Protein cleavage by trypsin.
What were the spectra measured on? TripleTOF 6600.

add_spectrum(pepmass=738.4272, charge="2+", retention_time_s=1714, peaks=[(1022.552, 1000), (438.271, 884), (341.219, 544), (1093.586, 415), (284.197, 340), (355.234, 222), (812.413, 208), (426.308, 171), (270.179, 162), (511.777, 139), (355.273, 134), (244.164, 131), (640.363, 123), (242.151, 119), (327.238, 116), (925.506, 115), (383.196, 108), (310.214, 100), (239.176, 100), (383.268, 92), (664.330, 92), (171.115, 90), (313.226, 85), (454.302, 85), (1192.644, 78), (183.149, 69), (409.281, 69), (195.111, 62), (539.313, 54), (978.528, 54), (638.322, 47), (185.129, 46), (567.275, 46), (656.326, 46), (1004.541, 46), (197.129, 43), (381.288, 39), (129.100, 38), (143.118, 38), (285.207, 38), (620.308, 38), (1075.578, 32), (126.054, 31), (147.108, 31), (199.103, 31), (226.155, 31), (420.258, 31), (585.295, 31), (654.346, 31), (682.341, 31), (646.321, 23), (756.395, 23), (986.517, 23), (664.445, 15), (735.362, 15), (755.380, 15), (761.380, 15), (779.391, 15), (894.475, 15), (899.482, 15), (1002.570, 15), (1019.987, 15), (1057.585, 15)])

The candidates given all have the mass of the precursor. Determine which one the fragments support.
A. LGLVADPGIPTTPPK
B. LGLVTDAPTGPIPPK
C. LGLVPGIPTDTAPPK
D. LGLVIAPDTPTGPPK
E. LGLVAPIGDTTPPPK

It is E, LGLVAPIGDTTPPPK. Count of matched b and y ions: 11 for A, 10 for B, 7 for C, 9 for D and 17 for E.

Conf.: 0.99
Assignments: y2 at 244.164, y3 at 341.219, y4 at 438.271, y5 at 539.313, y6 at 640.363, y7 at 755.380, y8 at 812.413, y9 at 925.506, y10 at 1022.552, y10++ at 511.777, y11 at 1093.586, y12 at 1192.644, b2 at 171.115, b3 at 284.197, b4 at 383.268, b5 at 454.302, b7 at 664.445, y2-H2O at 226.155, y4-H2O at 420.258, y10-H2O at 1004.541, y11-H2O at 1075.578, a2 at 143.118, a4 at 355.273, a5 at 426.308, internal PP at 195.111, internal GLV at 270.179